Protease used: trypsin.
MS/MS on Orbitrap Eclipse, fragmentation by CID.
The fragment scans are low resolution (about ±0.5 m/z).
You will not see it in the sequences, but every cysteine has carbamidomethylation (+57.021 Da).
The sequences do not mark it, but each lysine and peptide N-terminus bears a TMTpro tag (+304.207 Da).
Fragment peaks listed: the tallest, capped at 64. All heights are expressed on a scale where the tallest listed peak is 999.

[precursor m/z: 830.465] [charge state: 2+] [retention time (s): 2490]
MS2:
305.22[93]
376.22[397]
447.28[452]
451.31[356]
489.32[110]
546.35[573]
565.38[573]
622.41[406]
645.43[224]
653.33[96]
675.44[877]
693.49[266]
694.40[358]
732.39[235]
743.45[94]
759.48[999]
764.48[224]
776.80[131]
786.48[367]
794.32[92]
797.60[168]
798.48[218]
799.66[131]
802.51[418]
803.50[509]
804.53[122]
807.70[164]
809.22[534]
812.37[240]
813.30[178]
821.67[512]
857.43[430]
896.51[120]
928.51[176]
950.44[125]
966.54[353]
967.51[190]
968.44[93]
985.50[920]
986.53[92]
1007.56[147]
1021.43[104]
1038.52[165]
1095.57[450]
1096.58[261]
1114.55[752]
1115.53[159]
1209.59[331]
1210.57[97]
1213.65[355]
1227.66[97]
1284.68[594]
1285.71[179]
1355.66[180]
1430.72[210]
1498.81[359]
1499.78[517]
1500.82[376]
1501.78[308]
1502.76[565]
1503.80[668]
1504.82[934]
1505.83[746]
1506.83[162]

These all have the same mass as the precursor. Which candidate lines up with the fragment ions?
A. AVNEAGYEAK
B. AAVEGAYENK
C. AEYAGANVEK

AAVEGAYENK, labeled B. In terms of matched b and y ions, the counts are 4 for A, 18 for B and 4 for C.

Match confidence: very strong, 99%
Interpreted peaks:
ion	m/z
b1	376.22
b2	447.28
y1	451.31
b3	546.35
y2	565.38
b4	675.44
y3	694.40
b5	732.39
b6	803.50
b6+i	804.53
prec-H2O(2+)	821.67
y4	857.43
y5	928.51
b7	966.54
y6	985.50
y6+i	986.53
b8	1095.57
y7	1114.55
y7+i	1115.53
b9	1209.59
b9+i	1210.57
y8	1213.65
y9	1284.68
y9+i	1285.71